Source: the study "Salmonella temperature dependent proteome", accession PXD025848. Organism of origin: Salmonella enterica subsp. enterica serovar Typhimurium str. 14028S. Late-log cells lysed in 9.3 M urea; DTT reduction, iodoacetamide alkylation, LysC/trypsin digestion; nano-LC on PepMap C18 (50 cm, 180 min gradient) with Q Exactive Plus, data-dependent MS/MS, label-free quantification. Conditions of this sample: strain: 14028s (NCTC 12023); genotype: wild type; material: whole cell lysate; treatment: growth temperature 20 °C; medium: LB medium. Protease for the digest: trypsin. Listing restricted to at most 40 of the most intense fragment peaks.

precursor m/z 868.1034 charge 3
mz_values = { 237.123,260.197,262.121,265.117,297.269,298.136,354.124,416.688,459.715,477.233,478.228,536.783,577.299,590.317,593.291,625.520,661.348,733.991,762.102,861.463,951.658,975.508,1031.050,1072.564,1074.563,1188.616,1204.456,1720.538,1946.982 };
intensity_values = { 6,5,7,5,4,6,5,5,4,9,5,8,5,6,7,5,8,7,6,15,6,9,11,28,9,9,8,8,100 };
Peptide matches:
1) TYNVVKTFDTPTYPNSLALSADGK: 0.90
Modified residues: none
Calculated mass: 2601.2962 Da
Error: -3.0 ppm
Share of listed intensity explained: 33%
Bond coverage: 9 of 23
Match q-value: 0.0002
Measured neutral mass: 2601.288 Da
Order not shown by the fragments: T1-Y2, N3-V4, K6-Y13, S16-L17, S20-K24
Fragment assignments: 237.123 -> a2, 265.117 -> b2, 477.233 -> y5, 478.228 -> b4, 536.783 -> y11^2, 577.299 -> b5, 590.317 -> y6, 661.348 -> y7, 861.463 -> y9, 975.508 -> y10, 1072.564 -> y11